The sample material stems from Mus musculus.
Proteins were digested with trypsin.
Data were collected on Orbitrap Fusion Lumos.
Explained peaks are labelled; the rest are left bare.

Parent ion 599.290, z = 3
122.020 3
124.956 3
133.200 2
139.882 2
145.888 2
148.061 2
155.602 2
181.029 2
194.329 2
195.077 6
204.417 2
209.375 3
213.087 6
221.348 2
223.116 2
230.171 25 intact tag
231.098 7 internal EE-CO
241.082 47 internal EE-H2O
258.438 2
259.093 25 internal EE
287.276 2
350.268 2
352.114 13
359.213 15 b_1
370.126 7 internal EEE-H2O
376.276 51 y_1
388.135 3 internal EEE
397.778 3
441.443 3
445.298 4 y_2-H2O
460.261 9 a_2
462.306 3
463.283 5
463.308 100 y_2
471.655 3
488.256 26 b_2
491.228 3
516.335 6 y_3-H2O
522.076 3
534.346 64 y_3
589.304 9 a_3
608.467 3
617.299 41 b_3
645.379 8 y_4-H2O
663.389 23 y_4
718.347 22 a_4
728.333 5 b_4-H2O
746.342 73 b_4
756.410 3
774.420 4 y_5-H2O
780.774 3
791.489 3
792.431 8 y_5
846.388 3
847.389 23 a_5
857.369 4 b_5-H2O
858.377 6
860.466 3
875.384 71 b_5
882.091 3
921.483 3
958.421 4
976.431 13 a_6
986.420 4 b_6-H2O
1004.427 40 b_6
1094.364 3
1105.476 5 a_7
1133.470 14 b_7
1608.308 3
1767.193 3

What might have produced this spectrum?
(tmt)-EEEEEEEEASK(tmt), probability 99%

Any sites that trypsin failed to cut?
Missed sites: 0.

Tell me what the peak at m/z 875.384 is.
Ion: b_5. m/z: 875.384. Corresponds to the first 5 residues (EEEEE), charge 1+.

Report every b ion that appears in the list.
b1, b2, b3, b4, b5, b6 and b7.